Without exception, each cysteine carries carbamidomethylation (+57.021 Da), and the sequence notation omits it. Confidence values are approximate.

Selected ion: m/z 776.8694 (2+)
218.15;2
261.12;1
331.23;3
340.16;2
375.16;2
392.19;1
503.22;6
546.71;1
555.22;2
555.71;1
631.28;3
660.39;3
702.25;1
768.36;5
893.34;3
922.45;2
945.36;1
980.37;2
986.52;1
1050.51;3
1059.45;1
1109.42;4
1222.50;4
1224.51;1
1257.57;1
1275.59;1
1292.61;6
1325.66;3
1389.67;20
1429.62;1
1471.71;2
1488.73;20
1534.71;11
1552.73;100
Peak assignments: y(2) (218.15) | y(3) (331.23) | y(6) (660.39) | y(8) (922.45) | y(9) (1050.51) | y(11) (1292.61) | y(12) (1389.67) | b(2) (261.12) | b(3) (375.16) | b(4) (503.22) | b(5) (631.28) | b(7) (893.34) | b(8) (980.37) | b(9) (1109.42) | b(10) (1222.50) | y(11)-17 (1275.59) | y(12)-64 (1325.66) | p-17^2+ (768.36) | p (1552.73) | int(PNQ) (340.16)
Call: YPNQQM[Oxidation]DSELIAK (confident)
Molecular formula: C66H105N17O24S; Error: +0.2 ppm; Bonds covered: 10 of 12; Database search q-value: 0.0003; Protein match: TonB-dependent receptor (CCNA_00210, A0A0H3C4Q2); Protein positions: 129-141; Taxon: Caulobacter vibrioides; Precursor neutral mass: 1551.724 Da; Termini: one end was not made by the enzyme

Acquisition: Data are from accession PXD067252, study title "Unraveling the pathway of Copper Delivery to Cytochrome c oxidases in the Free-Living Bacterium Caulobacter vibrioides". Organism(s): Caulobacter vibrioides NA1000. Sample conditions: strain: NA1000; material: whole cells. Digestion protease: trypsin. Instrument of acquisition: timsTOF Pro.